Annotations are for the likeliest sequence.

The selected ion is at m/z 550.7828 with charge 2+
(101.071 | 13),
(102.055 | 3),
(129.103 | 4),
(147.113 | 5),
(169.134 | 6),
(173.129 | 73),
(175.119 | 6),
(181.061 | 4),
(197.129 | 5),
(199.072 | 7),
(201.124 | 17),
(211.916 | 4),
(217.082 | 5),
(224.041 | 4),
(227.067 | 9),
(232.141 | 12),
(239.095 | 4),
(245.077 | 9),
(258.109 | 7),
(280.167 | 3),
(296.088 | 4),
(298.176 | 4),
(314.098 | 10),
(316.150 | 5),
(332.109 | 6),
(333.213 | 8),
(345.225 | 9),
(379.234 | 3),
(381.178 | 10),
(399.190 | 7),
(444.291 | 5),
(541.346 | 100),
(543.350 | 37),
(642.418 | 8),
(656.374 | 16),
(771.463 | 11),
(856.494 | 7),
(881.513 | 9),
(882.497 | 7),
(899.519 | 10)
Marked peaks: y1 175.119; y2 232.141; y3 345.225; y4 444.291; y5 541.346; y6 656.374; y8 856.494; b2 245.077; b3 332.109; b2-H2O 227.067; b3-H2O 314.098; a1 102.055; a2 217.082; internal PV-CO 169.134; internal SL-CO 173.129; internal PV 197.129; internal SL 201.124; internal DSL 316.150
Candidate sequences: {"EDSLDPVIGR": "firm, 99%"}
Mods: none | Molecular formula: C46H77N13O18 | Monoisotopic mass: 1099.5510 Da | Bonds covered: 8 of 9 | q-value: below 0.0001 | Neutral mass: 1099.551 Da | Order not fixed by the main ion series: E1-D2

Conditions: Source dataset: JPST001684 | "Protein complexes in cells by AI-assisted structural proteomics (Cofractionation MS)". Taxon: Bacillus subtilis subsp. subtilis str. 168. Conditions of this sample: strain: 168. The sample was digested using trypsin. The spectra were recorded on Q Exactive.